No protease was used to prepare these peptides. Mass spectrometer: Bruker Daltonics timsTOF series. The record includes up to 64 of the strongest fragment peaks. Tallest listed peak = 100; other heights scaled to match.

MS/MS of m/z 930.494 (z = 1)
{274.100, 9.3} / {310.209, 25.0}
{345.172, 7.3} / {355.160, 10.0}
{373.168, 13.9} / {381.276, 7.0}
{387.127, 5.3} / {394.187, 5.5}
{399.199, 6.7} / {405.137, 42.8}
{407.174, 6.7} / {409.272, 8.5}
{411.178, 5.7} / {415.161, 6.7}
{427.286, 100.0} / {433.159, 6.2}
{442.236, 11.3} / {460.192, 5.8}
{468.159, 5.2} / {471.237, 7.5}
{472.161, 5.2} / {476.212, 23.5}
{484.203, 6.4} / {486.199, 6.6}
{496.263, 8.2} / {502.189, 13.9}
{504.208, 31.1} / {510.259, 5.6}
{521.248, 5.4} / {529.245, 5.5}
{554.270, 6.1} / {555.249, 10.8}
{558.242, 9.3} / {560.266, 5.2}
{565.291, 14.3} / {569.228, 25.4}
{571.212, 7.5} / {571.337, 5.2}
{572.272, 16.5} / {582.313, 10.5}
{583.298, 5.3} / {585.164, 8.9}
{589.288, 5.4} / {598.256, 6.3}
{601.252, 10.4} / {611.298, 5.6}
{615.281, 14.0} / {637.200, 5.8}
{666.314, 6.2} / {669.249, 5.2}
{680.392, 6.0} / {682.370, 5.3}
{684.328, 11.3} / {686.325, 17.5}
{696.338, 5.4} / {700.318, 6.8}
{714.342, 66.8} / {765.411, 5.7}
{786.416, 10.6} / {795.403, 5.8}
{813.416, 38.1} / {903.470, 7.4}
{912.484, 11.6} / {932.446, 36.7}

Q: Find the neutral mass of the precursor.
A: By the relation M = (m/z − 1.00728) × 1, M is 929.487 Da.

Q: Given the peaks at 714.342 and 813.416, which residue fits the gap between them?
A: The match is valine (V): gap 99.074, residue mass 99.068.

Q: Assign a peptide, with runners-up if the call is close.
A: MSADVPLVV - 0.99

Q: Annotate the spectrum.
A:
  427.286 y4
  405.137 b4
  504.208 b5
  601.252 b6
  714.342 b7
  813.416 b8
  409.272 y4-H2O
  387.127 b4-H2O
  486.199 b5-H2O
  696.338 b7-H2O
  795.403 b8-H2O
  476.212 a5
  912.484 parent-H2O
  274.100 internal-SAD
  310.209 internal-VPL
  373.168 internal-SADV

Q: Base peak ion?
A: The annotation at m/z 427.286 is y4, which stands for the last 4 residues (PLVV), charge 1+.

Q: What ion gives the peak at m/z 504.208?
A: The peak at m/z 504.208 is b5: the first 5 residues (MSADV), charge 1+.

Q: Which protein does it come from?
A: Proliferating cell nuclear antigen (PCNA, P12004), residues 229 to 237.